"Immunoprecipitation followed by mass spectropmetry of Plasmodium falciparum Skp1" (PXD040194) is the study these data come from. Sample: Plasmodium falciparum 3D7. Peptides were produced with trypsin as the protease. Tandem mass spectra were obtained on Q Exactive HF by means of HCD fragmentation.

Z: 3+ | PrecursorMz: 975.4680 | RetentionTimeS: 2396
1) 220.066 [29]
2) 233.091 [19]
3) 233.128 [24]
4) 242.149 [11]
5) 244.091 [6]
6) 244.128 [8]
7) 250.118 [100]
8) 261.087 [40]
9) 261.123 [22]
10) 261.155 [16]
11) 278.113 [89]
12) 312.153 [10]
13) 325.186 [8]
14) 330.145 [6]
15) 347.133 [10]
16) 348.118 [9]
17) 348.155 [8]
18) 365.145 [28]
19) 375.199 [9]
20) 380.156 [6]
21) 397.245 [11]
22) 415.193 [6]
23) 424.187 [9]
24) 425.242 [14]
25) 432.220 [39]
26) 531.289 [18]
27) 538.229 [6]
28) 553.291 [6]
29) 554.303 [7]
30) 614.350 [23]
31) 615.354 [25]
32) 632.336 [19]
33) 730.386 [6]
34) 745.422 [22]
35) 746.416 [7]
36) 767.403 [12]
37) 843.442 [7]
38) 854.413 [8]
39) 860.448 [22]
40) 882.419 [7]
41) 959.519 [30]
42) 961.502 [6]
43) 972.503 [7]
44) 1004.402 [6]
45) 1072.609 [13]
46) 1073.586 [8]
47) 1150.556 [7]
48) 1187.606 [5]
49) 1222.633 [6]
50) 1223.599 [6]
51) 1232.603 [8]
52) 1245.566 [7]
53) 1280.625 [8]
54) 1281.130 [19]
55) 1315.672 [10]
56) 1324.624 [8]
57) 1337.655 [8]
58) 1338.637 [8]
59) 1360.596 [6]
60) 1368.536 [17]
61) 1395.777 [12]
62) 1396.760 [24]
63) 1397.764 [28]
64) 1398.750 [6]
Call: NYSPYYNTIDDLKDQIVDLTVGNNK + a sodium ion in place of a proton (+21.982 Da) (site open)
Assignment confidence: probable, 90%
Protein match: Keratin, type I cytoskeletal 9 (KRT9, P35527)
Precursor neutral mass: 2923.382 Da
Annotated peaks:
261.155 → y2
375.199 → y3
432.220 → y4
531.289 → y5
632.336 → y6
745.422 → y7
860.448 → y8
959.519 → y9
1072.609 → y10
1315.672 → y12
961.502 → y17^2
1280.625 → y22^2
278.113 → b2
365.145 → b3
1368.536 → b11
244.128 → y2-NH3
415.193 → y4-NH3
1223.599 → y21-NH3^2
261.087 → b2-NH3
347.133 → b3-H2O
348.118 → b3-NH3
250.118 → a2
233.128 → PY-CO internal
242.149 → QI internal
244.091 → DQ internal
261.123 → PY internal
330.145 → YSP-H2O internal
348.155 → YSP internal
424.187 → PYY internal
538.229 → PYYN internal
1281.130 → y22^2+i